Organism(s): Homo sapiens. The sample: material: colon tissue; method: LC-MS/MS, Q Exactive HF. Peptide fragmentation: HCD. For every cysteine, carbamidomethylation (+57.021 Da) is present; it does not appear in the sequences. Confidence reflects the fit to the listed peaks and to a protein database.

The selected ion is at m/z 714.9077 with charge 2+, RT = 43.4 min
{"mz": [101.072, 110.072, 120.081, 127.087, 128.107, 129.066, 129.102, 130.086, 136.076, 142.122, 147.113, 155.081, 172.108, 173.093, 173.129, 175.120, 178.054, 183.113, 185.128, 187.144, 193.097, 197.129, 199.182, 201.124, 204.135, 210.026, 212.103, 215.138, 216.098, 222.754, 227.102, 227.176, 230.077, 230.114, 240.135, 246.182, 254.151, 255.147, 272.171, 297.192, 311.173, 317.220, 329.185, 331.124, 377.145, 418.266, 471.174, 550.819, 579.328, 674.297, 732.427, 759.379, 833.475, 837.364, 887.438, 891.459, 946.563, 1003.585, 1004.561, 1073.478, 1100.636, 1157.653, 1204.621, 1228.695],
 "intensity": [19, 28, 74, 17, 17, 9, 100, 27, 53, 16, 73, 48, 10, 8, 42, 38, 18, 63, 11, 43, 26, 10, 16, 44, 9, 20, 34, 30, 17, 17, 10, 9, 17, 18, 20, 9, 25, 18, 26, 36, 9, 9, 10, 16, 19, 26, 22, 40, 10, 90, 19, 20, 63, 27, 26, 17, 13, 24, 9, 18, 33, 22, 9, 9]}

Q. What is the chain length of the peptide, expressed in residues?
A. Residues: 15.

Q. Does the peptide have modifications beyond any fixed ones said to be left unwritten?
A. No modifications to list.

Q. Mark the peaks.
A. 147.113 -> y1, 246.182 -> y2, 317.220 -> y3, 418.266 -> y4, 732.427 -> y7, 833.475 -> y8, 946.563 -> y9, 1003.585 -> y10, 1100.636 -> y11, 550.819 -> y11++, 1157.653 -> y12, 579.328 -> y12++, 1228.695 -> y13, 201.124 -> b2, 329.185 -> b4, 129.102 -> y1-H2O, 130.086 -> y1-NH3, 183.113 -> b2-H2O, 254.151 -> b3-H2O, 311.173 -> b4-H2O, 173.129 -> a2, 212.103 -> int. GPG, 230.114 -> int. TAG

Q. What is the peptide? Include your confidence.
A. VTAGPGLTNTVTAVK
How sure: 99%

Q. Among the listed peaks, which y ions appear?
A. y1, y2, y3, y4, y7, y8, y9, y10, y11, y12 and y13.

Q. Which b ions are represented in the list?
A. b2 and b4.

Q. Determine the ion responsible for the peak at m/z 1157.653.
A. What appears at m/z 1157.653 is y12, namely the last 12 residues (GPGLTNTVTAVK), charge 1+.

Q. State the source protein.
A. 2-hydroxyacyl-CoA lyase 2 (ILVBL, A1L0T0), residues 120 to 134.